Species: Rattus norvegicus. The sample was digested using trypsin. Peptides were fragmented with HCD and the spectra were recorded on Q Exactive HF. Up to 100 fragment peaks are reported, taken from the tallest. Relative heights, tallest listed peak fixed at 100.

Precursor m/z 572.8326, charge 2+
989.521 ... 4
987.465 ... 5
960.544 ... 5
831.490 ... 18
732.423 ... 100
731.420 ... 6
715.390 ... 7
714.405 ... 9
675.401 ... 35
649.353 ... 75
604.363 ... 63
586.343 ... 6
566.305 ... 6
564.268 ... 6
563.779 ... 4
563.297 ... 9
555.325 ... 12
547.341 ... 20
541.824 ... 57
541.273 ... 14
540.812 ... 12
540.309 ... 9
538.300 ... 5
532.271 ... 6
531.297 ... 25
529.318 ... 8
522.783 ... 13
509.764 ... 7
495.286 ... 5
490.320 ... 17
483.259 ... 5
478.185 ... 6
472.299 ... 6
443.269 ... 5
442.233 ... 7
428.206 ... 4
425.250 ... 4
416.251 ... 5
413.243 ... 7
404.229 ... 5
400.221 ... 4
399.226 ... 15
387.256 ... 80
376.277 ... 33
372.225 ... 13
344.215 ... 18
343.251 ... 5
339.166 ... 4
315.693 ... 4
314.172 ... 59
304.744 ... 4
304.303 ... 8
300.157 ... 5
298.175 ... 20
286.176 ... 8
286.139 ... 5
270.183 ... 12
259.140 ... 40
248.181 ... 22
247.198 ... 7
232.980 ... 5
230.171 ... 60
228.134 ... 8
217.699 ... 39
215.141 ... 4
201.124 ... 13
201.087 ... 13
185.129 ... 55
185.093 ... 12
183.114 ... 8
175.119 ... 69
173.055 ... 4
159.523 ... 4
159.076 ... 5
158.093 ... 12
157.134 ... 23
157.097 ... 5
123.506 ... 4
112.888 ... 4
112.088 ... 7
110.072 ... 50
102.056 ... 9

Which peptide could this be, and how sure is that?
IAEVGAGGNK[+229.1629], 0.99

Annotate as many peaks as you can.
376.28: y1, 490.32: y2, 547.34: y3, 604.36: y4, 675.40: y5, 732.42: y6, 831.49: y7, 416.25: y7++, 185.13: b2, 314.17: b3, 413.24: b4, 715.39: y6-NH3, 157.13: a2, 286.18: a3, 228.13: int VGA, 286.14: int EVG, 300.16: int AEV, 102.06: immonium E, 230.17: cleaved tag

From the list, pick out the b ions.
b2, b3 and b4.

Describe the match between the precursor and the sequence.
Calc. m/z 572.8298, error +4.9 ppm.

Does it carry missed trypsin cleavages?
None present.